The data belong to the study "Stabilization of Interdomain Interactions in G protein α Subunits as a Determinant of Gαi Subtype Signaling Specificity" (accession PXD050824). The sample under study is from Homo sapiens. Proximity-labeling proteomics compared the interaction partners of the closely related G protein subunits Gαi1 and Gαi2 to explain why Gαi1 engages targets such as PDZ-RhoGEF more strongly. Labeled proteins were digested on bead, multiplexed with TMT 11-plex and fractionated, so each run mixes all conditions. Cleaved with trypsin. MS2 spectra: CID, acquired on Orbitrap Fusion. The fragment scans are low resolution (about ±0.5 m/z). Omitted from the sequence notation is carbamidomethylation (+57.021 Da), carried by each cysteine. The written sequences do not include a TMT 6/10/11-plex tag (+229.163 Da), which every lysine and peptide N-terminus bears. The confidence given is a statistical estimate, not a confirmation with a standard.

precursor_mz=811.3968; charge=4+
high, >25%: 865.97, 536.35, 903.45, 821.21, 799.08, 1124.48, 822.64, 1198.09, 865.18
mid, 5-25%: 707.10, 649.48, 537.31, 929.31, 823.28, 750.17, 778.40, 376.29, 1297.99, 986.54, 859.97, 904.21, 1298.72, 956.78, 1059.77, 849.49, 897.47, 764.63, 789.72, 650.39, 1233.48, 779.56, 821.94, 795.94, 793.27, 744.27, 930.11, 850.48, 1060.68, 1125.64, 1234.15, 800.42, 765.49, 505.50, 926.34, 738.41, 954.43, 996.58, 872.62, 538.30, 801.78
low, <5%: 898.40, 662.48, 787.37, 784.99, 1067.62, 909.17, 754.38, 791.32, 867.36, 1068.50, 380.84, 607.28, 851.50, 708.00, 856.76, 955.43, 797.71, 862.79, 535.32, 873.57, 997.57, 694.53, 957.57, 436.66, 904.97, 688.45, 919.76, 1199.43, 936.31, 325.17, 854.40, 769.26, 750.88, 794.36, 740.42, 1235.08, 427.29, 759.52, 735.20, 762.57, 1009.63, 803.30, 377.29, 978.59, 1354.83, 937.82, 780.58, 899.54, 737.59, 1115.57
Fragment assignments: y1+ +K at 376.29 | y2+ +C at 536.35 | y3+ +L at 649.48 | y4+ +E at 778.40 | y5+ +A at 849.49 | y6+ +F at 996.58 | b5+ at 688.45 | b6+ +A at 759.52 | b7+ +I at 872.62 | b8+ +H at 1009.63 | b13++ at 764.63 | b14++ +L at 821.21 | b16++ +SE at 929.31 | b18++ +NM[+15.9949] at 1059.77 | b19++ +E at 1124.48 | b22++ +FAE at 1297.99 | y6-H2O+ at 978.59 | b21++ or y19-H2O++ at 1233.48 | y1+ isotope at 377.29 | y2+ isotope at 537.31 | y3+ isotope at 650.39 | y4+ isotope at 779.56 | y5+ isotope at 850.48 | b7+ isotope at 873.57 | y6+ isotope at 997.57
Proposed peptide: TSAAQAIHPGCGFLSENM[+15.9949]EFAELCK
Estimated probability: 99%
Modified residues: oxidation on M18 | Formula: C134[13C]8H222N34[15N]2O44S3 | Error: -1.0 ppm | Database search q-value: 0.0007 | Measured neutral mass: 3241.558 Da | Residues the ladder does not order: T1-Q5, P9-F13, S15-E16, N17-M18